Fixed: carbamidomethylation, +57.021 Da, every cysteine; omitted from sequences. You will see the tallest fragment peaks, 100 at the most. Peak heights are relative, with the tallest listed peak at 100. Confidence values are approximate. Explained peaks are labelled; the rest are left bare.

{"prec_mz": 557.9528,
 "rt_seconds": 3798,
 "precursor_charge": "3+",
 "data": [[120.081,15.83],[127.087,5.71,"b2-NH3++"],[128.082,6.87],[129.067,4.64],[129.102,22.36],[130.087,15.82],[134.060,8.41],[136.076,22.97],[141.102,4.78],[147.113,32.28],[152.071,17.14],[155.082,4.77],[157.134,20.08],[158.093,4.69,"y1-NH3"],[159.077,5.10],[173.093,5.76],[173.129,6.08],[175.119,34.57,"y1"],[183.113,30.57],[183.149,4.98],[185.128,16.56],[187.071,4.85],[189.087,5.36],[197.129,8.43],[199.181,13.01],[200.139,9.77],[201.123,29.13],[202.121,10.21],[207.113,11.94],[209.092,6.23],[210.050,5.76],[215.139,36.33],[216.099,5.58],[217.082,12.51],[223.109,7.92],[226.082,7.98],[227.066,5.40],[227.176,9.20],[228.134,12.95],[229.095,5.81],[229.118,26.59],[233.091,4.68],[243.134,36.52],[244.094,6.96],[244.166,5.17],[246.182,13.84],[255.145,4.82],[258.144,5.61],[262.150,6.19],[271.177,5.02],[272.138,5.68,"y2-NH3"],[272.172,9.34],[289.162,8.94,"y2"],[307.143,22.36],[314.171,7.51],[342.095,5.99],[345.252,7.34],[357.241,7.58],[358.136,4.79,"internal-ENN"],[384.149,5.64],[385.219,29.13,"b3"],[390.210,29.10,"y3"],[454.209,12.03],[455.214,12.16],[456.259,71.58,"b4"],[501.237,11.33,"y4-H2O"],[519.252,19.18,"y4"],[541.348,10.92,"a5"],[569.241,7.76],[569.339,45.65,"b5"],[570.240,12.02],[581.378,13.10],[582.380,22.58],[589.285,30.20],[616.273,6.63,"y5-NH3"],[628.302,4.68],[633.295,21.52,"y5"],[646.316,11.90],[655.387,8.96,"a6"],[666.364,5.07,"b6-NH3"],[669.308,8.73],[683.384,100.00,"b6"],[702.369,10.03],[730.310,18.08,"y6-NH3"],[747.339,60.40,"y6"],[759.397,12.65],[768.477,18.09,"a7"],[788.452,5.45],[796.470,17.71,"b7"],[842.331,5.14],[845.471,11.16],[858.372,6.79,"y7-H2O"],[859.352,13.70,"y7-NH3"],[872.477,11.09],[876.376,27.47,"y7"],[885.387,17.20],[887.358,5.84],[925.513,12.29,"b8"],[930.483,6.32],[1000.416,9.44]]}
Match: RLDAINLENNETNR, probability 99%
Modified residues: none | Chemical formula: C67H114N24O26 | Error: +1.8 ppm | Bond coverage: 11 of 13 | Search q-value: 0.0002 | Taxon: Caenorhabditis elegans | Observed mass: 1670.837 Da

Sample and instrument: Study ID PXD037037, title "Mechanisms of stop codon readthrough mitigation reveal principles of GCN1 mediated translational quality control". Species in the dataset: Caenorhabditis elegans and Homo sapiens. Protease for the digest: trypsin. The mass spectrometer used was Q Exactive HF, with HCD as the fragmentation method.